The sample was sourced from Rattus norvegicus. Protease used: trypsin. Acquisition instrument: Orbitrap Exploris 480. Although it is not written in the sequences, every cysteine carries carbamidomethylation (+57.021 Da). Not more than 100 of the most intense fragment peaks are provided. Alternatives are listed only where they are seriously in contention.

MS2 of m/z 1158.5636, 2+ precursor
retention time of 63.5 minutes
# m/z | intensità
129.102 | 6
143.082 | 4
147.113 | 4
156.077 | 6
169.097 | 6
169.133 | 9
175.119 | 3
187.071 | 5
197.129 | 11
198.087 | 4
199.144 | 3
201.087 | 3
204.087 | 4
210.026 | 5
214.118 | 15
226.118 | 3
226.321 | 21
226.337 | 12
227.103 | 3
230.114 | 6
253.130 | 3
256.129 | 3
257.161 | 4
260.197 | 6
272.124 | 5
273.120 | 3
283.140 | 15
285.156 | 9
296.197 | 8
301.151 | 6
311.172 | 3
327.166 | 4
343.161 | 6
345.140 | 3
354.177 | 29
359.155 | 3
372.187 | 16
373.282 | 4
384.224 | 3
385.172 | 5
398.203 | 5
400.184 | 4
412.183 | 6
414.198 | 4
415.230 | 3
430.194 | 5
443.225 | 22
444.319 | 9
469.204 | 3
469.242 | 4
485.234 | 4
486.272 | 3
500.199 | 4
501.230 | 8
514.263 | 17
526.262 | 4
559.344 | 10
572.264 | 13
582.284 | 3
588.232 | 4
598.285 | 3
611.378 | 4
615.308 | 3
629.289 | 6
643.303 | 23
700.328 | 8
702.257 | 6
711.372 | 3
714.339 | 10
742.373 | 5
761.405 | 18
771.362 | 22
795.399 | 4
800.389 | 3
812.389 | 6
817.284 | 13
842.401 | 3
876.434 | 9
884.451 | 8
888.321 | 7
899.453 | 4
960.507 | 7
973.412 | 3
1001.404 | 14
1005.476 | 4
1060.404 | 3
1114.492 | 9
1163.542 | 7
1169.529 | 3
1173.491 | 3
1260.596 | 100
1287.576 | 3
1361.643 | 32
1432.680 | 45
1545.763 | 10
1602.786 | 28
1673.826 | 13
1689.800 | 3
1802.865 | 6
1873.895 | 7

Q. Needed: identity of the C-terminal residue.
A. Lysine, symbol K.

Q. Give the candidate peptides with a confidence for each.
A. AAAASAAEAGIATPGTEDSDDALLK
P(correct): 99%

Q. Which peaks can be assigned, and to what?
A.
y1-H2O+	129.102
b2+	143.082
y1+	147.113
internal DA	187.071
internal AE	201.087
b3+	214.118
internal AAS	230.114
internal TPG	256.129
a4+	257.161
y2+	260.197
internal AAE	272.124
b4+	285.156
internal AAAS	301.151
internal ATPG	327.166
internal AAEA	343.161
b5-H2O+	354.177
internal SAAE	359.155
b5+	372.187
y3+	373.282
internal PGTE	385.172
a6+	415.230
b6+	443.225
y4+	444.319
internal PGTED	500.199
b7+	514.263
y5+	559.344
a8+	615.308
b8+	643.303
b9+	714.339
y7+	761.405
b10+	771.362
y8+	876.434
b11+	884.451
y9+	1005.476
y11+	1163.542
y12+	1260.596
y13+	1361.643
y14+	1432.680
y15+	1545.763
y16+	1602.786
y17+	1673.826
y18+	1802.865
y19+	1873.895

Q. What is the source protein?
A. 26S proteasome non-ATPase regulatory subunit 4 (Psmd4, Q9ESH1), residues 238 to 262.

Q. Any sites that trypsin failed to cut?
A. No site was missed.